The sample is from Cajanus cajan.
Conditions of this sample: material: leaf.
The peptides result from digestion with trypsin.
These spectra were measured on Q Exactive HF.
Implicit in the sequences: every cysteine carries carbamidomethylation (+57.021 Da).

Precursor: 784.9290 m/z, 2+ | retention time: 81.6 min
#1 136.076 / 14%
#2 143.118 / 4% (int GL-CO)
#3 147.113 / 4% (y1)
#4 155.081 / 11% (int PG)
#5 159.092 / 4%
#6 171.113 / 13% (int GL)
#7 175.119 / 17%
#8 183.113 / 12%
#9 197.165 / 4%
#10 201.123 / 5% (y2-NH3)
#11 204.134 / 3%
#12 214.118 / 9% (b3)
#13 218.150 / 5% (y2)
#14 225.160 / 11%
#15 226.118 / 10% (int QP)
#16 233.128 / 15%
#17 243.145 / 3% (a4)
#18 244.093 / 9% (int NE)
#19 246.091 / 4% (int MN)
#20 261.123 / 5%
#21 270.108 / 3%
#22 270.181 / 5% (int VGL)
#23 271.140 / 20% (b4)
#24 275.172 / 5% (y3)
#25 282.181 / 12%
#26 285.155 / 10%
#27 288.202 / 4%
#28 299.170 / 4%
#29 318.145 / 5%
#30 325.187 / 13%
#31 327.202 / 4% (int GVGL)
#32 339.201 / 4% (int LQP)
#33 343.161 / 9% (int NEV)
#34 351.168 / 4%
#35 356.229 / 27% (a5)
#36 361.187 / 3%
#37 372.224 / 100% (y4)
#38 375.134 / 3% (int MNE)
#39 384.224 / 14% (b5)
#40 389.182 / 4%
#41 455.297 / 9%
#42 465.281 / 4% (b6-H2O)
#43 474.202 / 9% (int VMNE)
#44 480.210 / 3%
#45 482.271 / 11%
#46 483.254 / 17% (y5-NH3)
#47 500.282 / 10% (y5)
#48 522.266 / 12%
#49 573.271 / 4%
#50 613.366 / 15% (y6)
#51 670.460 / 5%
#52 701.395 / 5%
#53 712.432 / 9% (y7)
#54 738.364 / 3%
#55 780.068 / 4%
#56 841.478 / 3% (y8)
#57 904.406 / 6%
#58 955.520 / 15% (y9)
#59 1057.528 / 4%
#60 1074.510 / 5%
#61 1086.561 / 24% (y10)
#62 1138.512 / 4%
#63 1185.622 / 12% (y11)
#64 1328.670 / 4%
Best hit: GGVGLVMNEVLQPGAK 99%
PTMs: none; Elemental formula: C68H117N19O21S; Explained intensity: 63%; Source protein: Uncharacterized protein (KK1_018367, A0A151T9S7); Species: Cajanus cajan; Measured neutral mass: 1567.843 Da; Residues whose order the peaks leave open: G1-V3